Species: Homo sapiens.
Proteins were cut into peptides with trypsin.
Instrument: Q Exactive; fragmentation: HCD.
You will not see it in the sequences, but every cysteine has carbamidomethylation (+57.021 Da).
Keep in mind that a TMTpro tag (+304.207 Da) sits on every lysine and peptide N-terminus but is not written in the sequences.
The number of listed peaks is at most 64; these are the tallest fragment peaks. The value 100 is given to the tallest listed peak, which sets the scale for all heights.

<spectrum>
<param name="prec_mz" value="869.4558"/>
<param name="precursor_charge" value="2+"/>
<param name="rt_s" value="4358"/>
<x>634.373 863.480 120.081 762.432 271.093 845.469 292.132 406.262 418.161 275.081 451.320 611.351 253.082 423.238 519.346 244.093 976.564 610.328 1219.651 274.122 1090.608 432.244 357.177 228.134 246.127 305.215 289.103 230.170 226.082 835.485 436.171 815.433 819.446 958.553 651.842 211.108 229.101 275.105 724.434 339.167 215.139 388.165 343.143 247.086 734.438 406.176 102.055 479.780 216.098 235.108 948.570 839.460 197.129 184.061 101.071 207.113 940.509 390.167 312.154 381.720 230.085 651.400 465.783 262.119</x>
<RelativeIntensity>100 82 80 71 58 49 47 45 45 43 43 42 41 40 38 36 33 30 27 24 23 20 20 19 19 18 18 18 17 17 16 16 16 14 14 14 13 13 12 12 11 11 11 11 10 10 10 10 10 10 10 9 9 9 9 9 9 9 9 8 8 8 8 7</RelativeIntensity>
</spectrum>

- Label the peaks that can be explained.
  292.13 (y2 +CI) | 406.18 (y3 +N) | 406.26 (b1 +T) | 519.35 (b2 +L) | 634.37 (b3 +D) | 762.43 (b4 +Q) | 863.48 (b5 +T) | 976.56 (b6 +L) | 1090.61 (b7 +N) | 1219.65 (b8 +E) | 274.12 (y2-H2O) | 388.17 (y3-H2O) | 845.47 (b5-H2O) | 958.55 (b6-H2O) | 734.44 (a4) | 835.49 (a5) | 948.57 (a6) | 357.18 (int(LDQ)) | 101.07 (immonium Q) | 102.06 (immonium E) | 305.22 (whole tag)

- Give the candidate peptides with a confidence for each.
  TLDQTLNELNCI
Est. probability: 0.99

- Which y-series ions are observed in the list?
  y2 and y3.